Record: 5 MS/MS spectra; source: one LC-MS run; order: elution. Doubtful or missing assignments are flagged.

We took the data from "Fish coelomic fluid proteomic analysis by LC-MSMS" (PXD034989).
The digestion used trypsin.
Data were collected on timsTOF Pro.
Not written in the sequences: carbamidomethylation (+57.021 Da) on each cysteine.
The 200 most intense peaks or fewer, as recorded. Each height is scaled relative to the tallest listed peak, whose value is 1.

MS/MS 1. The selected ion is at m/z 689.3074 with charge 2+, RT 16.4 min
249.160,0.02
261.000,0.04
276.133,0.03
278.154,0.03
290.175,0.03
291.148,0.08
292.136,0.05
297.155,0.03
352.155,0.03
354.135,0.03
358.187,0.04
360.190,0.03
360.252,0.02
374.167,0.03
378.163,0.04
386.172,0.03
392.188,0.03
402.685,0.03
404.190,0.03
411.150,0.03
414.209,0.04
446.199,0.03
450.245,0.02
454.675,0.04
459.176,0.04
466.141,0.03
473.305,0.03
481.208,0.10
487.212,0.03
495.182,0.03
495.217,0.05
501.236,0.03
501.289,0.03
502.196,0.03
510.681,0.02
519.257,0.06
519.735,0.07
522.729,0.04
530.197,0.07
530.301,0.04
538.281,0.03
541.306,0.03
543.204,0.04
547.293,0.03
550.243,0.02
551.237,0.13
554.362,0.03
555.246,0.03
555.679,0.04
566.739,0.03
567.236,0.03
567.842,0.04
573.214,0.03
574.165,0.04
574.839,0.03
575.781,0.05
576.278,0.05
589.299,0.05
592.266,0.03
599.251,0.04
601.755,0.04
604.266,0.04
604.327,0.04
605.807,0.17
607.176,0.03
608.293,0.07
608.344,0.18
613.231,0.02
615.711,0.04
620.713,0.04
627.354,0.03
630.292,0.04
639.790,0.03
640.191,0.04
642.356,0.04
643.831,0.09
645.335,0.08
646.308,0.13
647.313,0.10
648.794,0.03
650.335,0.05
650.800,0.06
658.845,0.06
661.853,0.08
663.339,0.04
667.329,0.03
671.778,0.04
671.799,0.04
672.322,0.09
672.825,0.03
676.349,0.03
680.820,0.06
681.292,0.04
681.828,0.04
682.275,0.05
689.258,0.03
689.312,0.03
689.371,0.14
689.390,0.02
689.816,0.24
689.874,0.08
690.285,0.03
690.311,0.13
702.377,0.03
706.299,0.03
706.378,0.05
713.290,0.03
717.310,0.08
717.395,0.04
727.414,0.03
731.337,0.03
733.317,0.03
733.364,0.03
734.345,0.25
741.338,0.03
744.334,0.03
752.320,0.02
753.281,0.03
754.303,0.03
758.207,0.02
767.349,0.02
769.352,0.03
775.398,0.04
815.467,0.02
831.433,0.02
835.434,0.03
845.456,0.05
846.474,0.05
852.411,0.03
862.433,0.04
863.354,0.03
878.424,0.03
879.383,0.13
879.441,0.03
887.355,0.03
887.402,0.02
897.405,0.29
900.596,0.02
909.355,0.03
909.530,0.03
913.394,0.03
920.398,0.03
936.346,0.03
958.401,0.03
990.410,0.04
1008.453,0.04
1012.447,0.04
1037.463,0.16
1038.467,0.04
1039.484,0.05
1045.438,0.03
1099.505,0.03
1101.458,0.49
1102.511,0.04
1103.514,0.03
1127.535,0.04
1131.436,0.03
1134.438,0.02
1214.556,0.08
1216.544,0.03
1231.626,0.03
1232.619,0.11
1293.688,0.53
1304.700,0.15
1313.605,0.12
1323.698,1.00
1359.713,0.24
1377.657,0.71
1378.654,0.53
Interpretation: YIGM[Oxidation]YSQQSER
Confidence: 85%
Calculated monoisotopic mass: 1376.6031 Da | Precursor mass error: -2.0 ppm | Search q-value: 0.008 | Neutral mass: 1376.600 Da | Residues whose order the peaks leave open: S6-Q7, Q8-R11
Peak identities: {"249.16": "a2", "374.17": "y3-NH3", "481.21": "b4", "501.24": "y4-H2O", "519.26": "y4", "522.73": "y8++", "551.24": "y9++", "630.29": "y5-NH3", "689.31": "prec++", "713.29": "b6-H2O", "717.31": "y6-NH3", "734.35": "y6", "879.38": "y7-H2O", "897.41": "y7", "1037.46": "y9-CH4SO", "1038.47": "y9-CH4SO M+1", "1101.46": "y9", "1214.56": "y10"}

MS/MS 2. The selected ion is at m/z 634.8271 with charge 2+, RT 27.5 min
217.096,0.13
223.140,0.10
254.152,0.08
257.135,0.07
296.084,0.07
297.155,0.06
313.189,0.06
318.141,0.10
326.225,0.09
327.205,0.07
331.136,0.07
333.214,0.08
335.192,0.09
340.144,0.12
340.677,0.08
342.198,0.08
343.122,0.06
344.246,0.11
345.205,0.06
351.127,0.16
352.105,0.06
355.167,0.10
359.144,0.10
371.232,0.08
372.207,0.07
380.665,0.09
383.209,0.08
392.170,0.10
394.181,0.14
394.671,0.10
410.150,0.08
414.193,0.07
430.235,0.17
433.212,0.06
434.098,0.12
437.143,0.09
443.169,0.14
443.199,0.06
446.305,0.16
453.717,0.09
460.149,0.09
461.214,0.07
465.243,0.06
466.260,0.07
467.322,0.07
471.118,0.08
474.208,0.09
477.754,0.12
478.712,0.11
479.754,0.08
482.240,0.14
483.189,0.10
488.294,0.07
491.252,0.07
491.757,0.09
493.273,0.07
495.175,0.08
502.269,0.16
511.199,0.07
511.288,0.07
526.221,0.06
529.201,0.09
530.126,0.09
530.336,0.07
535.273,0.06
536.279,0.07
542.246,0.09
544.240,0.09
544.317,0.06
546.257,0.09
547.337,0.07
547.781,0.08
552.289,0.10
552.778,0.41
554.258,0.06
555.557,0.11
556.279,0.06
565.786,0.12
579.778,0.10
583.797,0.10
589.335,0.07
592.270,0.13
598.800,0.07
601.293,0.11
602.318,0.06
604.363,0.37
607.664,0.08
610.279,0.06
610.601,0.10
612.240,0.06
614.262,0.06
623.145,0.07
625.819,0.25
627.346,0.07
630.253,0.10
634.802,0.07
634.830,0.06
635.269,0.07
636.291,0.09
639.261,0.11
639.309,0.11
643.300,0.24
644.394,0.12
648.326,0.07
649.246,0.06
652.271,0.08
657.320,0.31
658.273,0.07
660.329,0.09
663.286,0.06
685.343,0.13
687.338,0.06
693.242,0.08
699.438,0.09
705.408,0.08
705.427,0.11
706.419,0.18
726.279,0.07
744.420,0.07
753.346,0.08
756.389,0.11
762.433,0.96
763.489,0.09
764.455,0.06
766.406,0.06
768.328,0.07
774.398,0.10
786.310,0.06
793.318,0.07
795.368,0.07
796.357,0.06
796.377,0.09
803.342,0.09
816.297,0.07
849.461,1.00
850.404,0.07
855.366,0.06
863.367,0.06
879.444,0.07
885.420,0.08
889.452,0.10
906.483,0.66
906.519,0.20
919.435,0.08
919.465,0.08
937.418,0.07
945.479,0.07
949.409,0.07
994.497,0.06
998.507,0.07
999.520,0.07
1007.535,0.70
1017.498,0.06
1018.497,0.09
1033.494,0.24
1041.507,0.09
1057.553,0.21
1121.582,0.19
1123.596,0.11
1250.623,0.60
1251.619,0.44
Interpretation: FNTGSGTGTLVSK
Confidence: 98%
Calculated monoisotopic mass: 1267.6408 Da | Precursor mass error: -0.9 ppm | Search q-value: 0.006 | Neutral mass: 1267.640 Da | Residues whose order the peaks leave open: V11-K13
Peak identities: {"333.21": "y3", "446.31": "y4", "547.34": "y5", "552.29": "y12-H2O++", "552.78": "y12-NH3++", "604.36": "y6", "625.82": "prec-H2O++", "634.83": "prec++", "705.41": "y7", "744.42": "y8-H2O", "762.43": "y8", "849.46": "y9", "889.45": "y10-NH3", "906.48": "y10", "1007.54": "y11", "1017.50": "b11-H2O", "1018.50": "b11-NH3", "1121.58": "y12"}

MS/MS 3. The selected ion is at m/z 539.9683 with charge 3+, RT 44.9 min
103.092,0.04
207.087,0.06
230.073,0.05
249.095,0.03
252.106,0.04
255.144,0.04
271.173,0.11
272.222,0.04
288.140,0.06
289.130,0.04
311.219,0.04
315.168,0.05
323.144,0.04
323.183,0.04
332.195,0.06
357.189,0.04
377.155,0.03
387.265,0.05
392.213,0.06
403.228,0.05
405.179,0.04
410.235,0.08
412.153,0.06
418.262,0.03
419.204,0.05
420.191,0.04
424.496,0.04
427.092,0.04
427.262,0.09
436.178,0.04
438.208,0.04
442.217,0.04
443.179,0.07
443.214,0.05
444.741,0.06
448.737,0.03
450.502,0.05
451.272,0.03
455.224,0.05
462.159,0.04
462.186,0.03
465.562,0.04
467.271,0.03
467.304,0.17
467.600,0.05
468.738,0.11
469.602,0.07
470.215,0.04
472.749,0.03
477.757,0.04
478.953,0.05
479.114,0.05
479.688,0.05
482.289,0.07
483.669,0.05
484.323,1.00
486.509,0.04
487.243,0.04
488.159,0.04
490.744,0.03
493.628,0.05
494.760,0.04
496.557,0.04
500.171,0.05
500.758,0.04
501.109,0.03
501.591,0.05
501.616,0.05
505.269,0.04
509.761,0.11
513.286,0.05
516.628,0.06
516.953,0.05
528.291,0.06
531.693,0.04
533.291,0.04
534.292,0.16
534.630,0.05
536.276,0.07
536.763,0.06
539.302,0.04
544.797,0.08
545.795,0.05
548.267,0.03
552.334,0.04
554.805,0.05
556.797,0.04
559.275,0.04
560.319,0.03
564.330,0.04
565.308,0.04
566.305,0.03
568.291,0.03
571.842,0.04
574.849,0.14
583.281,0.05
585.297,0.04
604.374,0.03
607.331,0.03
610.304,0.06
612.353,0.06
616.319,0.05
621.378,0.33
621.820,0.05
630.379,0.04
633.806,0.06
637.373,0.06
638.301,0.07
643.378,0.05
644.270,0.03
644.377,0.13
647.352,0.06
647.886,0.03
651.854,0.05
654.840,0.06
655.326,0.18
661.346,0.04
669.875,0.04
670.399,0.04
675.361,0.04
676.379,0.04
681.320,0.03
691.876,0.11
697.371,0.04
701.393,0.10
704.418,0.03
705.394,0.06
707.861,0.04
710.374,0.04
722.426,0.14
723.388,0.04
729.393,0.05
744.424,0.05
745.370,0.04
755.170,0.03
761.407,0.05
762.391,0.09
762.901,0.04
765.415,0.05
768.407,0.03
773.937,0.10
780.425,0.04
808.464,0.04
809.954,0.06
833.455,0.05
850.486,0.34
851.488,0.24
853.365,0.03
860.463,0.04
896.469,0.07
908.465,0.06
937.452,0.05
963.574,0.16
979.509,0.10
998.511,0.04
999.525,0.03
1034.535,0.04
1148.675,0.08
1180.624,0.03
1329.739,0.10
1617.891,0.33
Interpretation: AHTLKNKGASQLGHR
Confidence: 35%
Neutral mass: 1616.883 Da
Peak identities: {"482.29": "y4", "534.29": "y10++", "647.35": "b6-H2O", "697.37": "y6", "705.39": "y13++", "765.42": "y14-NH3++", "768.41": "y7", "773.94": "y14++", "833.46": "b8-NH3", "850.49": "b8", "851.49": "b8 M+1"}

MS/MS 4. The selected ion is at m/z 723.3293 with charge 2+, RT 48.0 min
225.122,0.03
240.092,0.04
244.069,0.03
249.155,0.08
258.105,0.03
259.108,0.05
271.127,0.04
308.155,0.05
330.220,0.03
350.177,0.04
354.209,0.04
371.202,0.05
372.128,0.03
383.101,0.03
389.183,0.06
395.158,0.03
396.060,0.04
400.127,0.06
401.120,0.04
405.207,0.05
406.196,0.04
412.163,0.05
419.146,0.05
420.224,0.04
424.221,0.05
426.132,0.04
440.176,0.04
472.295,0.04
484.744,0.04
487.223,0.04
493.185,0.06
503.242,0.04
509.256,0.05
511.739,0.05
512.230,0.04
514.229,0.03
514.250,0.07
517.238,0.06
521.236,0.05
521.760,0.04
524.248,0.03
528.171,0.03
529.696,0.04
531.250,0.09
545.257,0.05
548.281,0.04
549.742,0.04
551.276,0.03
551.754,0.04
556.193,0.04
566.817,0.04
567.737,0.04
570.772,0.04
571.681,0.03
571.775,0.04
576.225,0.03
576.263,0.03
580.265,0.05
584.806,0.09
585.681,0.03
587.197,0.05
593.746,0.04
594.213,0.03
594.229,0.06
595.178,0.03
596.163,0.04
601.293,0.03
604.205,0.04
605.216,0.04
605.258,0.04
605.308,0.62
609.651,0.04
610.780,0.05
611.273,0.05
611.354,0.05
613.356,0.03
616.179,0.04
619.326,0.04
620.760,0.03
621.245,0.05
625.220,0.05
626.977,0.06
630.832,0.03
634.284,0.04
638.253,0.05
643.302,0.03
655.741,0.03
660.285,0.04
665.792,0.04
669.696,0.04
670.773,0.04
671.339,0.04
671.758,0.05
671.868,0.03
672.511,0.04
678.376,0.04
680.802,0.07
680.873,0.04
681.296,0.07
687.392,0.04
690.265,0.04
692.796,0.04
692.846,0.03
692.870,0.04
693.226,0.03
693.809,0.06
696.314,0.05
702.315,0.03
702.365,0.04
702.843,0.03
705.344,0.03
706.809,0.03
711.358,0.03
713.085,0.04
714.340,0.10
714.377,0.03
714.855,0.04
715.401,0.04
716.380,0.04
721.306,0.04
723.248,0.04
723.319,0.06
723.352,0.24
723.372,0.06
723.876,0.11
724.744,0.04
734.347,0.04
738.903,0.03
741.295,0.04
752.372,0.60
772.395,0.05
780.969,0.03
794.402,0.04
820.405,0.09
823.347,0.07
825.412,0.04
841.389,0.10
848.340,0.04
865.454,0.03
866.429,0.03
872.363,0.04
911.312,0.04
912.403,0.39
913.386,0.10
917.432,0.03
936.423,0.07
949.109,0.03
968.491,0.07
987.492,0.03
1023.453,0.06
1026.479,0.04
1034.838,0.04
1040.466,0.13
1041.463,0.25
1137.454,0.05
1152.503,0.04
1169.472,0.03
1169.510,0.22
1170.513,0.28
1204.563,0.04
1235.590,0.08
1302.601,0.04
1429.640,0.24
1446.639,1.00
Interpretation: YLEQCFGQCLK
Confidence: 98%
Calculated monoisotopic mass: 1444.6479 Da | Precursor mass error: -2.7 ppm | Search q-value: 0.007 | Neutral mass: 1444.644 Da | Residues whose order the peaks leave open: Y1-L2, C9-K11
Peak identities: {"249.16": "a2", "406.20": "b3", "420.22": "y3", "493.19": "int(QCFG)", "512.23": "y8-NH3++", "517.24": "b4-NH3", "531.25": "y4-NH3", "548.28": "y4", "605.31": "y5", "752.37": "y6", "823.35": "b6-H2O", "912.40": "y7", "1023.45": "y8-NH3", "1040.47": "y8", "1152.50": "y9-NH3", "1169.51": "y9", "1170.51": "y9 M+1"}

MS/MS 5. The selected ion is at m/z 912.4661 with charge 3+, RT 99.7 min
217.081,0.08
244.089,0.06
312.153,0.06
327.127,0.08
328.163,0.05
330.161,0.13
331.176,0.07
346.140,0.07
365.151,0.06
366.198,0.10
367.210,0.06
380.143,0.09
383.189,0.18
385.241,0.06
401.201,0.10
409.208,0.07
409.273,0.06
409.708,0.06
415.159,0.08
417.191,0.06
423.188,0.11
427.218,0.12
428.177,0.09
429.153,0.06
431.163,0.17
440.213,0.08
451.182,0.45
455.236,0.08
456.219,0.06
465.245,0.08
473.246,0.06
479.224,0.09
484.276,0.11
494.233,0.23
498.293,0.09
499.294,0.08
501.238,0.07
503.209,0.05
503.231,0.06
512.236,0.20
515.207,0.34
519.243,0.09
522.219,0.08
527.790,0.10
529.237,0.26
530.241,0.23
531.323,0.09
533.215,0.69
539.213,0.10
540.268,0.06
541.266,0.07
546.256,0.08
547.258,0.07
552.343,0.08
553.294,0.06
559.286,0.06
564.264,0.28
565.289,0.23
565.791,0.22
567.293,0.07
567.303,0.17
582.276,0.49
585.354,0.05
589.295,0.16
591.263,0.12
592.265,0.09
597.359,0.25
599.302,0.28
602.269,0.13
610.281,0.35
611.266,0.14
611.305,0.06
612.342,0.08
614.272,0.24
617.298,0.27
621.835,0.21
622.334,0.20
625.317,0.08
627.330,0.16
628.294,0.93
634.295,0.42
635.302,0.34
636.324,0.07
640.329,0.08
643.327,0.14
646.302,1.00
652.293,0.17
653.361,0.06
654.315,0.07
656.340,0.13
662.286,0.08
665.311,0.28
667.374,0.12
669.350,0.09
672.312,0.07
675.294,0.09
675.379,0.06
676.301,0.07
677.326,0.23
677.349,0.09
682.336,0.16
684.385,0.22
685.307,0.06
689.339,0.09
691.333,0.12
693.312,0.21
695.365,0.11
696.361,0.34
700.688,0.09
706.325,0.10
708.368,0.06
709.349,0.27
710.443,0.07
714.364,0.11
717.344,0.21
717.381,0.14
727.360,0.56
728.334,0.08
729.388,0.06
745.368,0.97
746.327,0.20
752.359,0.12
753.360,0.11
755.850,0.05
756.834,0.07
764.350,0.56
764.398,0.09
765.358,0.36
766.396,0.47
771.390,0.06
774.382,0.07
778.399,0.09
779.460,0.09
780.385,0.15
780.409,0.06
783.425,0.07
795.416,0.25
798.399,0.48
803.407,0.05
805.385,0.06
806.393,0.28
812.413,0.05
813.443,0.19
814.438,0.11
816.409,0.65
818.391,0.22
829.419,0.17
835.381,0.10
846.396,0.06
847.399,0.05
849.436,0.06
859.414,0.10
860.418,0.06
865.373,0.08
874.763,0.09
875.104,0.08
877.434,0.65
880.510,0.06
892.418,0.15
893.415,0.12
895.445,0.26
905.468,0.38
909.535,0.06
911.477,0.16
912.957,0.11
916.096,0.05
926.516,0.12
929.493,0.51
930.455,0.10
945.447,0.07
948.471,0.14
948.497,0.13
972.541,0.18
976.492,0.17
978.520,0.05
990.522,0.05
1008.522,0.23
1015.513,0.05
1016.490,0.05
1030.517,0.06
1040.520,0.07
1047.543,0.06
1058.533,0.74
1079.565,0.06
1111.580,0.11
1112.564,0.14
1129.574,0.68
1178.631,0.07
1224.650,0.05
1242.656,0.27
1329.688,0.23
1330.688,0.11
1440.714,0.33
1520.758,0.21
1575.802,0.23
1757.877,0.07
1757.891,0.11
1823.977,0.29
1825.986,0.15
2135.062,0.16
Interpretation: no peptide assigned
Neutral mass: 2734.376 Da